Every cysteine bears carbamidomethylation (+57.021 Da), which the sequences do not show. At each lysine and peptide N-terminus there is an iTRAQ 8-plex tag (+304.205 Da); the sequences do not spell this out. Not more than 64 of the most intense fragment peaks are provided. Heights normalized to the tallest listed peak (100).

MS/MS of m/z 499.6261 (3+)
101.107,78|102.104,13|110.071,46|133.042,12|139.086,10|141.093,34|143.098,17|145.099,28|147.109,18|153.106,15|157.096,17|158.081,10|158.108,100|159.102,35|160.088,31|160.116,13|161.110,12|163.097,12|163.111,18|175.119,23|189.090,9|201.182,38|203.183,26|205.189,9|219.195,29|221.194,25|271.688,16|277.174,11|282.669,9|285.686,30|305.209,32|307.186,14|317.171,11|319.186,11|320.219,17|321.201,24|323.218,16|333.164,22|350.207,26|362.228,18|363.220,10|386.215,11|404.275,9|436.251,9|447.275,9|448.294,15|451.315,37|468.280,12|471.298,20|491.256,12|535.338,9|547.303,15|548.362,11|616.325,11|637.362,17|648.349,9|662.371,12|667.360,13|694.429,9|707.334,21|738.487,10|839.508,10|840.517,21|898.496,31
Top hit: no reliable match
Observed mass: 1495.856 Da

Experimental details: The biological source of the sample is Penaeus vannamei. Sample details: material: hepatopancreas; treatment: white spot syndrome virus infection; time: 12 h post infection. The proteins underwent trypsin digestion. Spectra were acquired on Q Exactive HF.